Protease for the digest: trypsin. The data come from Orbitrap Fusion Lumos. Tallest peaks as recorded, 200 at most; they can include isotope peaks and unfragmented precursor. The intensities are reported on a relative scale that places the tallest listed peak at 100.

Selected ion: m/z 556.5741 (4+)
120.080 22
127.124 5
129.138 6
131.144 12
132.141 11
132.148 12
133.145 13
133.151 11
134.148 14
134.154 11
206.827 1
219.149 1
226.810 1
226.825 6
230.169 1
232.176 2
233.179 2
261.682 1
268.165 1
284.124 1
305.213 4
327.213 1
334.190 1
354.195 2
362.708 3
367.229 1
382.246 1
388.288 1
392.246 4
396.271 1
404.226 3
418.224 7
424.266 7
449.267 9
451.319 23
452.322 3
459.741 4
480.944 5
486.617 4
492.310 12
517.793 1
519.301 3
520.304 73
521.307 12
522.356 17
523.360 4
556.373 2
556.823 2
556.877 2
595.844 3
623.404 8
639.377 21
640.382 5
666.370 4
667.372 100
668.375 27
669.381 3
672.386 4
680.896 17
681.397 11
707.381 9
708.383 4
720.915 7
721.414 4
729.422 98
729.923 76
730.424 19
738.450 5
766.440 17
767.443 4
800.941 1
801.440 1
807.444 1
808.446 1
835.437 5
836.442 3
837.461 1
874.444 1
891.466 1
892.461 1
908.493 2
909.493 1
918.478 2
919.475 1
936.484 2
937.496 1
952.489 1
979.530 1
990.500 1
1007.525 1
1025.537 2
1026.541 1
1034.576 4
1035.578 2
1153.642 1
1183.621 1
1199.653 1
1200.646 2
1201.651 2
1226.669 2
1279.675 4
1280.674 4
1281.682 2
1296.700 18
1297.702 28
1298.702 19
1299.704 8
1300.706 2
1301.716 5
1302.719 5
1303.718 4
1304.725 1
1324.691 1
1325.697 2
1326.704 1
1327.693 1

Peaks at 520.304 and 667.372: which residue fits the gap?
The match is phenylalanine (F): gap 147.068, residue mass 147.068.

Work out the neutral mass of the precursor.
2222.267 Da; that is (m/z − 1.00728) times 4.

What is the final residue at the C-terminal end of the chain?
Lysine, i.e. K.

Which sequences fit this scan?
  [TMTpro]-SGAFVPGIRPGEQTAK[TMTpro] 99%

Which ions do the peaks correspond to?
120.08 -> immonium F, 127.12 -> tag reporter, 129.14 -> tag reporter, 131.14 -> tag reporter, 132.14 -> tag reporter, 132.15 -> tag reporter, 133.15 -> tag reporter, 133.15 -> tag reporter, 134.15 -> tag reporter, 134.15 -> tag reporter, 261.68 -> y2++, 268.17 -> int. PGI, 284.12 -> int. PGE, 305.21 -> tag ion, 327.21 -> int. GIR, 367.23 -> y4-H2O++, 392.25 -> b1+, 424.27 -> int. PGIR, 449.27 -> b2+, 451.32 -> y1+, 452.32 -> y1+ 13C, 486.62 -> y11+++, 492.31 -> a3+, 517.79 -> y7++, 520.30 -> b3+, 521.31 -> b3+ 13C, 522.36 -> y2+, 523.36 -> y2+ 13C, 595.84 -> y8++, 623.40 -> y3+, 639.38 -> a4+, 640.38 -> a4+ 13C, 667.37 -> b4+, 668.38 -> b4+ 13C, 669.38 -> b4+ 13C2, 672.39 -> b11++, 680.90 -> y10++, 681.40 -> y10++ 13C, 720.92 -> y11-NH3++, 721.41 -> y11-NH3++ 13C, 729.42 -> y11++, 729.92 -> y11++ 13C, 730.42 -> y11++ 13C2, 738.45 -> a5+, 766.44 -> b5+, 767.44 -> b5+ 13C, 800.94 -> b13++, 801.44 -> b13++ 13C, 1034.58 -> y7+, 1035.58 -> y7+ 13C

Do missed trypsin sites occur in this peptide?
There are none.